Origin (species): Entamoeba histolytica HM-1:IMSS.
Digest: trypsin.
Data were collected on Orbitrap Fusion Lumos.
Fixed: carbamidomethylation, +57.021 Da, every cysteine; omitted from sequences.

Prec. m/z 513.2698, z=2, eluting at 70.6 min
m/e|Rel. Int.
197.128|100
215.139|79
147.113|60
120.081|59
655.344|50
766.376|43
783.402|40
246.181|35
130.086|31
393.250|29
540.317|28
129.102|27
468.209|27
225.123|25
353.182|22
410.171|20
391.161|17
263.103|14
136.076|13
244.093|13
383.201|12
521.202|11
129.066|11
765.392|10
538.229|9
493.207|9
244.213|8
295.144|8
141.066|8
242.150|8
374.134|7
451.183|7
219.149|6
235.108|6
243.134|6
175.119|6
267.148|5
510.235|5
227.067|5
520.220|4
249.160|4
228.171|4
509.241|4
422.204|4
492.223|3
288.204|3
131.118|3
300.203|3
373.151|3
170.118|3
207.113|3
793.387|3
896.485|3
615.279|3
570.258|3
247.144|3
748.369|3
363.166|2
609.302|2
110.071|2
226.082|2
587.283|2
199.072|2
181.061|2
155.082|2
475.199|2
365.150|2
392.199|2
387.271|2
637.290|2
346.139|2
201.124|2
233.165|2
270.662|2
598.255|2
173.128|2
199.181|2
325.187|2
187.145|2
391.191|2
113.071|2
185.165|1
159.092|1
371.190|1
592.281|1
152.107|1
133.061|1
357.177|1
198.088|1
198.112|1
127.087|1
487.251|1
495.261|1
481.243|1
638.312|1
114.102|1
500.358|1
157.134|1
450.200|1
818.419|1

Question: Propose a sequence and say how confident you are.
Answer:
- ELQDFFVK | 0.99

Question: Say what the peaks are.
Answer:
- 120.081: imm(F)
- 129.102: y1-H2O
- 130.086: y1-NH3
- 147.113: y1
- 215.139: a2
- 219.149: internal FV-CO
- 225.123: b2-H2O
- 228.171: y2-H2O
- 235.108: internal DF-CO
- 242.150: internal LQ
- 243.134: b2
- 244.093: internal QD
- 246.181: y2
- 247.144: internal FV
- 263.103: internal DF
- 267.148: internal FF-CO
- 270.662: y4++
- 295.144: internal FF
- 353.182: b3-H2O
- 357.177: internal LQD
- 371.190: b3
- 383.201: y6-H2O++
- 391.161: internal QDF
- 393.250: y3
- 410.171: internal DFF
- 468.209: b4-H2O
- 509.241: internal DFFV
- 538.229: internal QDFF
- 540.317: y4
- 615.279: b5-H2O
- 638.312: y5-NH3
- 655.344: y5
- 765.392: y6-H2O
- 766.376: y6-NH3
- 783.402: y6
- 896.485: y7

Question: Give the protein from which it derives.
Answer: Grainin 1 (EHI_167300, C4MAF9), residues 47 to 54.

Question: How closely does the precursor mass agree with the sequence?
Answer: m/z calculated: 513.2687. Resulting error: +2.0 ppm.

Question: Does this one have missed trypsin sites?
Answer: Count: 0.

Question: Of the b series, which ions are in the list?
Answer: b2 and b3.